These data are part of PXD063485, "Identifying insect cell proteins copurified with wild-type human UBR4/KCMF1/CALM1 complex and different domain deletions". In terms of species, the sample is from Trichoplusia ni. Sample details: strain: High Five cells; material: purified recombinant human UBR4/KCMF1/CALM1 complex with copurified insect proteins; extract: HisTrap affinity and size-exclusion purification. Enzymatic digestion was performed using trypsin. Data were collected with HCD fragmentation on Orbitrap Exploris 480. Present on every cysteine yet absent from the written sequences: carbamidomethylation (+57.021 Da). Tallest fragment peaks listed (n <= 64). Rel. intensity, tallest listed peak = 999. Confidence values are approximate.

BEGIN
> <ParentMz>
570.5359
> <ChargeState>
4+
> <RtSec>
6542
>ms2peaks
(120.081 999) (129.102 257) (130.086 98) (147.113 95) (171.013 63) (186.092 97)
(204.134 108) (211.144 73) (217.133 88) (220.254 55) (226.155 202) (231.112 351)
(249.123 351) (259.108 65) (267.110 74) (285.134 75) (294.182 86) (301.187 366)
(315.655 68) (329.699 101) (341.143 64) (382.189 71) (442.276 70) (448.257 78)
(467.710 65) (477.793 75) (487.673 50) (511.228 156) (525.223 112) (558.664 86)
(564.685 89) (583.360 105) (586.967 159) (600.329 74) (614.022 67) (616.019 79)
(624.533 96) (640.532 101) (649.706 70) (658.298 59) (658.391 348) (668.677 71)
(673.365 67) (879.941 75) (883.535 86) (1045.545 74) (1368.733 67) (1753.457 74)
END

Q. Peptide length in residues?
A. It contains 19 residues.

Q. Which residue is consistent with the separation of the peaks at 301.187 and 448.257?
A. Here the gap is 147.070, a match for phenylalanine (F) with its residue mass of 147.068.

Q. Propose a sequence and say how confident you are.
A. EFPFHEFFEDAPKPLFPGK
Assignment confidence: firm, 99%

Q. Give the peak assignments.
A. 120.08 is imm. F, 301.19 is y3, 249.12 is a2, 658.39 is y6, 129.10 is y1-H2O, 226.16 is int. PK, 586.97 is y15+++, 511.23 is int. PFHE, 204.13 is y2, 583.36 is int. PKPLF, 329.70 is y6++, 130.09 is y1-NH3, 147.11 is y1, 883.54 is y8, 448.26 is y4, 285.13 is int. FH, 477.79 is y9++, 879.94 is y15++, 267.11 is int. HE, 211.14 is int. PL, 382.19 is int. PFH, 442.28 is y8++, 673.37 is y12++, 467.71 is b7++, 259.11 is b2-H2O, 658.30 is b5